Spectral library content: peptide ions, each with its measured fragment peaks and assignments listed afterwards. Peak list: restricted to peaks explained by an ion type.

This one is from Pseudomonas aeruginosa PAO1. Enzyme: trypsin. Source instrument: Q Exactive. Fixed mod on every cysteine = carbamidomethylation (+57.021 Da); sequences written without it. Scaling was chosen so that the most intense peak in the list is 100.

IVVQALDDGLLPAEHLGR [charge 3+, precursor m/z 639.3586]
175.1184,3 <y1>;185.1643,31 <a2>;213.1591,30 <b2>;228.1335,13 <internal VQ>;232.1398,4 <y2>;
286.1387,4 <internal DGL>;288.0814,4 <internal DDG>;299.1703,9 <internal VQA>;312.2274,3 <b3>;313.1861,2 <internal QAL>;
345.2233,4 <y3>;390.2104,23 <y7^2>;398.2376,3 <internal VVQA>;401.1651,6 <internal LDDG>;446.7532,4 <y8^2>;
482.2822,9 <y4>;511.3222,4 <b5>;611.3239,5 <y5>;646.8320,3 <y12^2>;682.3627,7 <y6>;
738.8931,5 <y14^2>;779.4139,100 <y7>;793.9147,3 <y15-18^2>;794.4117,7 <y15-17^2>;852.4552,3 <y16^2>;
892.4979,19 <y8>;911.4805,6 <b9>;1005.5829,3 <y9>;1062.6025,8 <y10>;1177.6290,6 <y11>;
1292.6564,8 <y12>;1405.7399,4 <y13>;1476.7747,4 <y14>
Probability: 99%

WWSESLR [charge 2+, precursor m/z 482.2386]
86.0968,80 <imm(L/I)>;102.0551,10 <imm(E)>;159.0914,91 <imm(W)>;175.1190,26 <y1>;288.2014,25 <y2>;
345.1690,23 <a2>;375.2325,13 <y3>;504.2757,11 <y4>;591.3089,100 <y5>;777.3880,32 <y6>
Probability: 99%

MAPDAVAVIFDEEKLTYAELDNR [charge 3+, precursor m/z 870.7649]
203.0841,24 <b2>;213.0864,55 <internal PD>;229.1178,17 <internal LD>;284.1234,100 <internal APD>;289.1613,67 <y2>;
383.1917,43 <internal PDAV>;454.2283,55 <internal PDAVA>;517.2728,21 <y4>;553.2982,45 <internal PDAVAV>;646.3126,16 <y5>;
717.3524,40 <y6>;798.3880,39 <y13^2>;880.4135,56 <y7>;928.4592,54 <y15^2>;977.9874,44 <y16^2>;
981.4628,74 <y8>;1004.5066,19 <y17-18^2>;1013.5077,91 <y17^2>;1063.0449,31 <y18^2>;1094.5457,54 <y9>;
1098.5620,37 <y19^2>;1156.0771,35 <y20^2>;1204.6047,45 <y21^2>;1222.6321,23 <y10>;1595.7552,57 <y13>;
1742.8141,39 <y14>;1855.9059,19 <y15>
Probability: 99%

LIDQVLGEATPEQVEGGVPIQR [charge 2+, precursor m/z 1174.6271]
175.1187,3 <y1>;199.1800,3 <a2>;213.1592,3 <internal VL>;227.1750,4 <b2>;244.0923,8 <internal DQ>;
342.2008,3 <b3>;343.1604,16 <internal DQV>;357.1767,7 <internal IDQ>;456.2454,20 <internal IDQV>;470.2602,13 <b4>;
513.3141,60 <y4>;541.3345,9 <a5>;552.3030,4 <b5-17>;569.3299,23 <b5>;682.4114,3 <b6>;
726.4241,17 <y7>;855.4728,11 <y8>;868.4811,3 <b8>;954.5338,10 <y9>;1040.5631,4 <b10>;
1082.5927,7 <y10>;1308.6860,100 <y12>;1409.7437,35 <y13>;1480.7694,31 <y14>;1609.8174,11 <y15>;
1666.8422,44 <y16>;1779.9177,33 <y17>;1878.9751,3 <y18>
Probability: 99%